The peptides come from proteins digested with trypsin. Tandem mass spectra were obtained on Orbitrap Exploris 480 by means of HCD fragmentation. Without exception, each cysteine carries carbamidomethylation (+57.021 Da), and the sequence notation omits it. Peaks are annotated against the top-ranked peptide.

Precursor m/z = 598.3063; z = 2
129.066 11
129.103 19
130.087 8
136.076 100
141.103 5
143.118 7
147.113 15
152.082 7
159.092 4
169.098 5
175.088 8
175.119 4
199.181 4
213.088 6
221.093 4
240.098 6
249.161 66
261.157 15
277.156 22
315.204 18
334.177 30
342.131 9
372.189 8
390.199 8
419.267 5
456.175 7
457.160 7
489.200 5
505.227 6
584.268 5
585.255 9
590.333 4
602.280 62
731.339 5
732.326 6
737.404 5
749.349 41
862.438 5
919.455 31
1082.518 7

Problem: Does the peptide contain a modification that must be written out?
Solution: No, none.

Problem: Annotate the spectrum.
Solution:
y1 147.11
y2 261.16
y3 390.20
y4 505.23
y5 602.28
y6 749.35
y7 862.44
y8 919.46
y9 1082.52
b2 277.16
b3 334.18
y1-H2O 129.10
y1-NH3 130.09
y3-H2O 372.19
y5-H2O 584.27
y5-NH3 585.26
y6-H2O 731.34
y6-NH3 732.33
a2 249.16
int. PD 213.09
int. YG 221.09
int. PDE 342.13
int. PDEN 456.18
int. FPDE 489.20
imm. Y 136.08

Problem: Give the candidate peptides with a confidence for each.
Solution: LYGIFPDENK - 99%

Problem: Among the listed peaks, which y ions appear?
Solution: y1, y2, y3, y4, y5, y6, y7, y8 and y9.